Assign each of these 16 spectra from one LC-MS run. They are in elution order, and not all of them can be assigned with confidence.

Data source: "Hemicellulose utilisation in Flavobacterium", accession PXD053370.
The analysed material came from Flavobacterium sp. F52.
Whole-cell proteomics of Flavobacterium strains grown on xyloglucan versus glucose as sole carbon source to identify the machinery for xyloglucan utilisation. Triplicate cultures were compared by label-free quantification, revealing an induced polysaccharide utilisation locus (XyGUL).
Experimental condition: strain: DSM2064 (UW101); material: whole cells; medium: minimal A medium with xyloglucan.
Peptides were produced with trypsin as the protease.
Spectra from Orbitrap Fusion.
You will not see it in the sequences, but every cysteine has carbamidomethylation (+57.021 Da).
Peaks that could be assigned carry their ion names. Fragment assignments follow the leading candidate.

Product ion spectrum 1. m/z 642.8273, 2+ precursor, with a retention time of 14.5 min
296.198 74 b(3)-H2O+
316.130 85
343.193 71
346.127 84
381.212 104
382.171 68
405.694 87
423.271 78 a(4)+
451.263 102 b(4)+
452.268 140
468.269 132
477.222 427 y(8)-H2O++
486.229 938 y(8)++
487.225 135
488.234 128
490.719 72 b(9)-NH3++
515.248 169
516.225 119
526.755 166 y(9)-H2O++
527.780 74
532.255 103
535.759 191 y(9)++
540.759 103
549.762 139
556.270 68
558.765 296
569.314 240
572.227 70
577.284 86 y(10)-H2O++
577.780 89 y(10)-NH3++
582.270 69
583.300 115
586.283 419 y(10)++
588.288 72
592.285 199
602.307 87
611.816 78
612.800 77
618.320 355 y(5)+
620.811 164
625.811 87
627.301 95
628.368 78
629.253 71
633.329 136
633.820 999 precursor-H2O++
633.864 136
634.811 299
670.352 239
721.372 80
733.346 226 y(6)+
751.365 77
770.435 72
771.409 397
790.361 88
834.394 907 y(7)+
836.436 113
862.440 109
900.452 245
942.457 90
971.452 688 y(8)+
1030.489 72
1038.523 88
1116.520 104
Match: ITVHTDNESIR, probability 99%
Mass error: -5.4 ppm
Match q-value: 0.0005
Measured neutral mass: 1283.640 Da

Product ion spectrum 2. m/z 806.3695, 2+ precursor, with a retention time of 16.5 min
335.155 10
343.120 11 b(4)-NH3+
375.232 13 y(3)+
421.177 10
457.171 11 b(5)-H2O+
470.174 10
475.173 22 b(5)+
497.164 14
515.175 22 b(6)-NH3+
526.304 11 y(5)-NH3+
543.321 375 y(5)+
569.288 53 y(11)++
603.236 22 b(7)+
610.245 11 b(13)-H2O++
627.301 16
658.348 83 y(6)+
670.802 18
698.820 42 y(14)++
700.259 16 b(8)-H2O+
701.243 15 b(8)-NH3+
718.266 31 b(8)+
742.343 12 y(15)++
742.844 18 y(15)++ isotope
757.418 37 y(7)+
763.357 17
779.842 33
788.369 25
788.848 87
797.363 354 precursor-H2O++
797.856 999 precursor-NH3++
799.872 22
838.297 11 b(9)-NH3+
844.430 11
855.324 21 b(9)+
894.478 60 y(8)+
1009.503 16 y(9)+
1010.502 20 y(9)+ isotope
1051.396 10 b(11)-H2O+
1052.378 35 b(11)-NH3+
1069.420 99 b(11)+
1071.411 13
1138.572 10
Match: QSGSDGADHVDPASLR, probability 99%
Mass error: -2.5 ppm
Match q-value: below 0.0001
Measured neutral mass: 1610.724 Da

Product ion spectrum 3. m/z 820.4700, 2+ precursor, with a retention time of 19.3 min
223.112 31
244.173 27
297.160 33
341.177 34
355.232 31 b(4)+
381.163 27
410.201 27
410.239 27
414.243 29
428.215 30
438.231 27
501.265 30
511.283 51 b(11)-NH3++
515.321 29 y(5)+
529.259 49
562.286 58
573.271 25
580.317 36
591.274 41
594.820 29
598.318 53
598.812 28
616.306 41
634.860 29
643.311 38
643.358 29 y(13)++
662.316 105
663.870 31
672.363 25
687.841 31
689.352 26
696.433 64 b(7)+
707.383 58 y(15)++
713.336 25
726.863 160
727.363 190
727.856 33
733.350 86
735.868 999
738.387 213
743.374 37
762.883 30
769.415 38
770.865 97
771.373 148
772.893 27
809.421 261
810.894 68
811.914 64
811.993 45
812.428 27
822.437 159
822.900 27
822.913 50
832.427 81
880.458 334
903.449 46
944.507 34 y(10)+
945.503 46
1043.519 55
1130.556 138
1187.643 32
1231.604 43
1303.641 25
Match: IIAGVNKPSTGSISAPK, probability 90%
Mass error: -3.1 ppm
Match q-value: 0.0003
Measured neutral mass: 1638.925 Da

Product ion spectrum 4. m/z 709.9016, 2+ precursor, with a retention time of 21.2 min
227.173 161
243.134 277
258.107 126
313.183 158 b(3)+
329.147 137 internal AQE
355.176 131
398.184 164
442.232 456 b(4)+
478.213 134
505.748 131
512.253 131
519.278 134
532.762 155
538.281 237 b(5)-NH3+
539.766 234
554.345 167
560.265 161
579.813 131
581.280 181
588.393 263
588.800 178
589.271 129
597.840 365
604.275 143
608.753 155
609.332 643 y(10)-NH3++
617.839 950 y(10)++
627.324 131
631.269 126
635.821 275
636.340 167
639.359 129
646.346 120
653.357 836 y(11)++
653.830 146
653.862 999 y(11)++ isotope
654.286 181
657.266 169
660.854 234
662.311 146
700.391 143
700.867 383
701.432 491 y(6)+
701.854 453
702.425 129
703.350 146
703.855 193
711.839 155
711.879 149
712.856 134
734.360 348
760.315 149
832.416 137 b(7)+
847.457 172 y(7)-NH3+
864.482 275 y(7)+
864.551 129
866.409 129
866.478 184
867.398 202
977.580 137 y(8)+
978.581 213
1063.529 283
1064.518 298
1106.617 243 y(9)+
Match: IAQELYNQALKK, probability 99%
Mass error: -3.0 ppm
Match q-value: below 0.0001
Measured neutral mass: 1417.789 Da

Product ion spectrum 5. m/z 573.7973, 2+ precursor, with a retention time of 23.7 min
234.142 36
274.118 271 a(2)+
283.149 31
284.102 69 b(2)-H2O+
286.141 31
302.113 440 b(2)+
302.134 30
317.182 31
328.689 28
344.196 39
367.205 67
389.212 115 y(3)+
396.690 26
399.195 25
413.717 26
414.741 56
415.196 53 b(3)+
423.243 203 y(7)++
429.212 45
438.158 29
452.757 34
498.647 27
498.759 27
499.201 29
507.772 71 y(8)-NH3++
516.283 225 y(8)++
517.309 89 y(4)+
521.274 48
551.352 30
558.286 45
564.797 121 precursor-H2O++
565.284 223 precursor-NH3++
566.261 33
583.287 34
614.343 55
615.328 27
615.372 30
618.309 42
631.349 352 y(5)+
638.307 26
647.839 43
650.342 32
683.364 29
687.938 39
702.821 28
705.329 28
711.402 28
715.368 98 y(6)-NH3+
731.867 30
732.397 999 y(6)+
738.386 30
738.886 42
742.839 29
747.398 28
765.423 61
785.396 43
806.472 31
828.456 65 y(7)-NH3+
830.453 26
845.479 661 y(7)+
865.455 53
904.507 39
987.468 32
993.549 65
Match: DWLTNKVDR, probability 99%
Mass error: -2.5 ppm
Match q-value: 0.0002
Measured neutral mass: 1145.580 Da

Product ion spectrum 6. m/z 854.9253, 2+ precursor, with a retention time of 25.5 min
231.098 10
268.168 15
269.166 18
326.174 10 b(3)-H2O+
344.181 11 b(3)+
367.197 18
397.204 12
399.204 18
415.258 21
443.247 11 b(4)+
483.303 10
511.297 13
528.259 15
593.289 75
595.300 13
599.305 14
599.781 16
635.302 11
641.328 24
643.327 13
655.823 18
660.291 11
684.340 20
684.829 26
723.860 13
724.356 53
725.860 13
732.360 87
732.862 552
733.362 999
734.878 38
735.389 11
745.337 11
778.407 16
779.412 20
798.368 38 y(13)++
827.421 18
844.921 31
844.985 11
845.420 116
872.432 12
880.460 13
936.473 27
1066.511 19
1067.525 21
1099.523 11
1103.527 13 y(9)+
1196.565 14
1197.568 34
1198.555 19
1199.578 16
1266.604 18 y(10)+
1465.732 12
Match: ITEVYTDSYFNTKK, probability 90%
Mass error: +0.3 ppm
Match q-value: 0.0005
Measured neutral mass: 1707.836 Da
Probably mixed in: EIPGIMEGTGKPEYGK [z=2] - y(3)+ 367.197, b(4)+ 397.204, y(5)+ 593.289, b(6)+ 641.328, y(7)+ 778.407, y(9)+ 936.473

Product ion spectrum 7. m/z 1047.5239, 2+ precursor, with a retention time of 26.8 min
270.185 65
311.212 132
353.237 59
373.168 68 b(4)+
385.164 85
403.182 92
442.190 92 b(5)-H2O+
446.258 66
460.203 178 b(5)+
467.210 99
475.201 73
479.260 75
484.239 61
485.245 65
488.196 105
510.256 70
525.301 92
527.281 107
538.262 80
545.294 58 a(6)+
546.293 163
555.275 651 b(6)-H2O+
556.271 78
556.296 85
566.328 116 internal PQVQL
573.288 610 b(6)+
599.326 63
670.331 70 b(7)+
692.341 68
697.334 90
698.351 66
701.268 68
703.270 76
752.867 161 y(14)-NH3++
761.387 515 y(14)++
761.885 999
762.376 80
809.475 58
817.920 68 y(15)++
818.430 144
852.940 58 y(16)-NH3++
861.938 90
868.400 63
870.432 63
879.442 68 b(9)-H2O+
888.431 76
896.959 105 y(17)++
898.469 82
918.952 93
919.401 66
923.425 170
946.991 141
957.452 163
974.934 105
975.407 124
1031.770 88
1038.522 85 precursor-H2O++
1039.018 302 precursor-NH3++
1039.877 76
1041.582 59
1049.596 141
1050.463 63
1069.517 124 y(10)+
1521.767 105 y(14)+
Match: SDVASLPQVQLSNHEAEAAK, probability 90%
Mass error: -2.7 ppm
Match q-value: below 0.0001
Measured neutral mass: 2093.033 Da

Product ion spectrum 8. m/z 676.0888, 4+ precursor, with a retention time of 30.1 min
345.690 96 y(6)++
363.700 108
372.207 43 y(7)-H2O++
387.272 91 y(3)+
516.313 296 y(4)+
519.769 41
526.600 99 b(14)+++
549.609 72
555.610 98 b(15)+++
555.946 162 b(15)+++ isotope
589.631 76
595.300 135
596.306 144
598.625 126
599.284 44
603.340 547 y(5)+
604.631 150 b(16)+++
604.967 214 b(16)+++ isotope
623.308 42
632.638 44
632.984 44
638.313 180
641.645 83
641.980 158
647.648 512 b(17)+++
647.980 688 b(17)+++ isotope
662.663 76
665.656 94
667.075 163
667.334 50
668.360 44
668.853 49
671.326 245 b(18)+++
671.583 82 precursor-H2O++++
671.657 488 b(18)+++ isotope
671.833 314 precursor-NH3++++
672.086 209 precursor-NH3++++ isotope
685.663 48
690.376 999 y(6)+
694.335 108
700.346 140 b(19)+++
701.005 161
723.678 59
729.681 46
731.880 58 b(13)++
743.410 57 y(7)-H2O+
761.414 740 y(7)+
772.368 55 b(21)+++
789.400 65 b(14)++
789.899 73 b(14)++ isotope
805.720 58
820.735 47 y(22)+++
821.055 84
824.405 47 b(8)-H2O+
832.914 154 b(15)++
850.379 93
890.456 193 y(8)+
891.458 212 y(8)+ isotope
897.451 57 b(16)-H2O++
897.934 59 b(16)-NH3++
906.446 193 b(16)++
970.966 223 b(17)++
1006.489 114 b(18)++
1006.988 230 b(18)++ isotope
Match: IKEGIDDAKHNLQDSFEASSEVLR, probability 90%
Mass error: -3.5 ppm
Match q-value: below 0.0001
Measured neutral mass: 2700.326 Da

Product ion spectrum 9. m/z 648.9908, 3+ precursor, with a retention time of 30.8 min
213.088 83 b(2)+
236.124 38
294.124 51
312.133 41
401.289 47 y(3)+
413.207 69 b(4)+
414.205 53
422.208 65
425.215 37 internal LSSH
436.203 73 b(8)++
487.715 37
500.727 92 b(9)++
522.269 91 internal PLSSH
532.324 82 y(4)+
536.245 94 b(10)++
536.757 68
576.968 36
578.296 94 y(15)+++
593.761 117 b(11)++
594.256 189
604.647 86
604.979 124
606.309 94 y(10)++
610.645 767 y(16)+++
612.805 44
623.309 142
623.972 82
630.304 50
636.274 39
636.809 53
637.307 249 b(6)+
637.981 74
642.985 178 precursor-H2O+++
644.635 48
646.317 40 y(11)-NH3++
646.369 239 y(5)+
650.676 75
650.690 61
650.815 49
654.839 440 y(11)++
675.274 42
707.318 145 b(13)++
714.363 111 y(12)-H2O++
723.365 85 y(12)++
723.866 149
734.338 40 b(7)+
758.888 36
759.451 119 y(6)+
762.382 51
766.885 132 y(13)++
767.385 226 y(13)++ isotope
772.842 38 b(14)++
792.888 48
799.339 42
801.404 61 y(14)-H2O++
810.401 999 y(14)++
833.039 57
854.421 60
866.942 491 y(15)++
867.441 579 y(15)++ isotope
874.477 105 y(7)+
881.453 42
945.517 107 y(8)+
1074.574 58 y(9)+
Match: DPLSSHPHEADINMLIR, probability 99%
Mass error: -0.9 ppm
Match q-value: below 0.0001
Protein match: Methylglyoxal synthase (mgsA, A0A444W5S6)
Position in protein: 90-106
Measured neutral mass: 1943.951 Da

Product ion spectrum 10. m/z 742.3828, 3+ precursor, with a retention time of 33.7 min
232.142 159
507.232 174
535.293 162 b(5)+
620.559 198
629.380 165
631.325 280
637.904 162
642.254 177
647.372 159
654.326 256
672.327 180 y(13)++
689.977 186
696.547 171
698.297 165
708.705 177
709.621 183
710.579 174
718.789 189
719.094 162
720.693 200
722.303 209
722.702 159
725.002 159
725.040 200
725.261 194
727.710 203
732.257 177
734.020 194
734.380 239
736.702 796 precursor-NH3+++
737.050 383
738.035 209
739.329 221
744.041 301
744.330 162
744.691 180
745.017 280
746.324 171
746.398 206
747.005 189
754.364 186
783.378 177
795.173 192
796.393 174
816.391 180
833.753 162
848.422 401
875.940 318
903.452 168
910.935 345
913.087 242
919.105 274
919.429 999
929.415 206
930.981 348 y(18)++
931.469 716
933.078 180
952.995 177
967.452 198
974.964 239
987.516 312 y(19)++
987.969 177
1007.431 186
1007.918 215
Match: NHIGLYALPSGHEAFAAELSK, probability 50% / KLQPQIDGGNTYLPSGAYSSK at M+1, probability 10%
Measured neutral mass: 2224.127 Da

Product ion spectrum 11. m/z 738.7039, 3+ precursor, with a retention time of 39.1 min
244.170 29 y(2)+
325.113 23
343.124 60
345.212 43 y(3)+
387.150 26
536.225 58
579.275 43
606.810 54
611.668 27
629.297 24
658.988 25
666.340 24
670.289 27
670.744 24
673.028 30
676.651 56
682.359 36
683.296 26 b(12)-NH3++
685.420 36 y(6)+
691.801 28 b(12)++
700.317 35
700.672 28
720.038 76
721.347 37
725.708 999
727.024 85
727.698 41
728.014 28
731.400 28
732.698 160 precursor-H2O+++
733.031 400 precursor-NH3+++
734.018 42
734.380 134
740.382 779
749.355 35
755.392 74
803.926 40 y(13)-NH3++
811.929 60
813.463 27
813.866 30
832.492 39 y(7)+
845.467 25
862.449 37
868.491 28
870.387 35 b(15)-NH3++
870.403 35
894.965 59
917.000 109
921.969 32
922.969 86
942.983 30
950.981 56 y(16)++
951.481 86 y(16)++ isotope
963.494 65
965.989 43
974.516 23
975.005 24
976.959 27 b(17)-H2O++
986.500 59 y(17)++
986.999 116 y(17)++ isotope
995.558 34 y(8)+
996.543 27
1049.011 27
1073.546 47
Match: QNAGGYYNHTLYFNILTPK, probability 90%
Mass error: -0.3 ppm
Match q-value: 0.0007
Protein match: Superoxide dismutase (NU08_3851, A0A444VTY1)
Position in protein: 121-139
Measured neutral mass: 2213.090 Da

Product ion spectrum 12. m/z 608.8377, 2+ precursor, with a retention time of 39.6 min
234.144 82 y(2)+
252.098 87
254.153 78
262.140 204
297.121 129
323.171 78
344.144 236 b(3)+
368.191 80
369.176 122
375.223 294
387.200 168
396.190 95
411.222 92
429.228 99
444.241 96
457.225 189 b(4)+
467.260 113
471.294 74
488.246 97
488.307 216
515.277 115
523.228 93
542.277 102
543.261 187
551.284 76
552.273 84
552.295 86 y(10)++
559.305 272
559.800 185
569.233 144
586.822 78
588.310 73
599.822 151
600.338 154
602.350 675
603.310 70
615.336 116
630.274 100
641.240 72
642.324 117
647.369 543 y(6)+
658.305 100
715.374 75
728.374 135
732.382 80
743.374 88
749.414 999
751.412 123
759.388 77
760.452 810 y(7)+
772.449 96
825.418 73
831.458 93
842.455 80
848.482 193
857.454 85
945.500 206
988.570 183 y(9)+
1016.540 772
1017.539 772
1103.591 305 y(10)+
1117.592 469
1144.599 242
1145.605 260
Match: IDDILNSVLSK, probability 90%
Mass error: -8.4 ppm
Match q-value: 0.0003
Measured neutral mass: 1215.661 Da

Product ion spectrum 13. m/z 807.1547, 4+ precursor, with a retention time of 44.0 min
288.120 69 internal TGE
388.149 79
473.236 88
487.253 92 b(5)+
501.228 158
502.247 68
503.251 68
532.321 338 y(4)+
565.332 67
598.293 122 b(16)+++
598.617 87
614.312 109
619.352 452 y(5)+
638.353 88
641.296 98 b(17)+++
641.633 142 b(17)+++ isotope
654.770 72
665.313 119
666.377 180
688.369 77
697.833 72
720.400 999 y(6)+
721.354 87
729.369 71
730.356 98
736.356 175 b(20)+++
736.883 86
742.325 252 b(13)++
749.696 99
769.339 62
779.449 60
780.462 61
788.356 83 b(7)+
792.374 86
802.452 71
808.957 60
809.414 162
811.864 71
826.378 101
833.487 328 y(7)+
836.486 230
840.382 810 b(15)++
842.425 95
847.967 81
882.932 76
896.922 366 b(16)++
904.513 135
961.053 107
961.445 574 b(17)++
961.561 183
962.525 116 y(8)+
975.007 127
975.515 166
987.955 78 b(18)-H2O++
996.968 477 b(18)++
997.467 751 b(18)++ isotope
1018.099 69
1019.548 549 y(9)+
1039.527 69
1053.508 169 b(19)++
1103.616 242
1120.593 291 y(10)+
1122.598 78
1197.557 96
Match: ATAKDWDDLHDNTPVIEAITGEITSPLFR, probability 99%
Mass error: -2.9 ppm
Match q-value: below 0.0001
Measured neutral mass: 3224.590 Da
Probably mixed in: SQGDIILDKPLYELGITGIFTK [z=3] - b(5)+ 501.228, y(5)+ 565.332, b(6)+ 614.312, y(6)+ 666.377, y(8)+ 836.486, b(8)+ 842.425

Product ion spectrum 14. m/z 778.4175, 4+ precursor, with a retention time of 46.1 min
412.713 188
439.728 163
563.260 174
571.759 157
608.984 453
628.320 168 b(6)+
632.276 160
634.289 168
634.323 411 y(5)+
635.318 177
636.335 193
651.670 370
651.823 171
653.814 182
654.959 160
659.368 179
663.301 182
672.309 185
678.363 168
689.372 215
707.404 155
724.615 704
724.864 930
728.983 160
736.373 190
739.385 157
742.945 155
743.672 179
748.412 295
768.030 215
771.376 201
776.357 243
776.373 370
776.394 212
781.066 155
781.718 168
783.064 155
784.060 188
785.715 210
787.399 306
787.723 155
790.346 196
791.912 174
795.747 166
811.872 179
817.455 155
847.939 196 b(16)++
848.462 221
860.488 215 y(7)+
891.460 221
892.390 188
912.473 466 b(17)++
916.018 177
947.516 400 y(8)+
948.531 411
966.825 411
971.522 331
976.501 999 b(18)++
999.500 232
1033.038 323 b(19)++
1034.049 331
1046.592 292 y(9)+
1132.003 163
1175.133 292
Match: AQTLVDLGHHLPNANIEQIVSLLLMENK, probability 90%
Mass error: -5.9 ppm
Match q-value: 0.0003
Measured neutral mass: 3109.641 Da

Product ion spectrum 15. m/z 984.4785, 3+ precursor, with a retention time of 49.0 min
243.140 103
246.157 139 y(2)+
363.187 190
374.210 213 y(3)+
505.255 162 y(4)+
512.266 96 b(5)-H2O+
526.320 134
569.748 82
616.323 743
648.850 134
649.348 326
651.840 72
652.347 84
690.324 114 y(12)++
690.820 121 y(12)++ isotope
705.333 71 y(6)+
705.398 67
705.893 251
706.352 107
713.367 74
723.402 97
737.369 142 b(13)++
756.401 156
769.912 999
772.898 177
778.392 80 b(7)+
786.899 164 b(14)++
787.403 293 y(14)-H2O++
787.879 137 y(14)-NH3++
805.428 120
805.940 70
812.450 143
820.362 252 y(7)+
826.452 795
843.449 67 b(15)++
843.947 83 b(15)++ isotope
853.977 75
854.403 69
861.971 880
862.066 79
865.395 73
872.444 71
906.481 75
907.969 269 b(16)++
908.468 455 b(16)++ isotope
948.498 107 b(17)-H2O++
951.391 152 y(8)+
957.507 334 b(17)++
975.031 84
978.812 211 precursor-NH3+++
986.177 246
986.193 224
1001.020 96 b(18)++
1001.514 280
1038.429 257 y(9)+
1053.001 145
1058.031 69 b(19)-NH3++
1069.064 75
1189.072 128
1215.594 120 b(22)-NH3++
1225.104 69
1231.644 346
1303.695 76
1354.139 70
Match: LSESLFTAPHYNLVIEVSMDEAMQAR, probability 90%
Mass error: -2.3 ppm
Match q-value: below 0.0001
Measured neutral mass: 2950.414 Da

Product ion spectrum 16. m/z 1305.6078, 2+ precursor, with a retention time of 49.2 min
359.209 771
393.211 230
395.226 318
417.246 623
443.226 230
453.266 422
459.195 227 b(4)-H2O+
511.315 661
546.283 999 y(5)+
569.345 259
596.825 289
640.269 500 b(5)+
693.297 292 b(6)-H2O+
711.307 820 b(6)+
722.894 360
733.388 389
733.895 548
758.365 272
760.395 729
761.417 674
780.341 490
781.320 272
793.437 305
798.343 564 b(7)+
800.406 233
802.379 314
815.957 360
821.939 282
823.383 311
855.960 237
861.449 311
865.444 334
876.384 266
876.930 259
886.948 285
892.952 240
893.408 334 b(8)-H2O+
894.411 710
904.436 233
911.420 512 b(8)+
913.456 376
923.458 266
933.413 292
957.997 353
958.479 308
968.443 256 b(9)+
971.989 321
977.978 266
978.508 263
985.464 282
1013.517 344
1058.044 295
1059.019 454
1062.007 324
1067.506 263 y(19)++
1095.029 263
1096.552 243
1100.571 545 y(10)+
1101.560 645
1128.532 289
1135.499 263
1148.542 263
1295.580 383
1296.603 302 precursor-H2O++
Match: NNTFYASLGYYTDPGWTIADNVK, probability 90%
Mass error: -2.4 ppm
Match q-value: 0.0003
Measured neutral mass: 2609.201 Da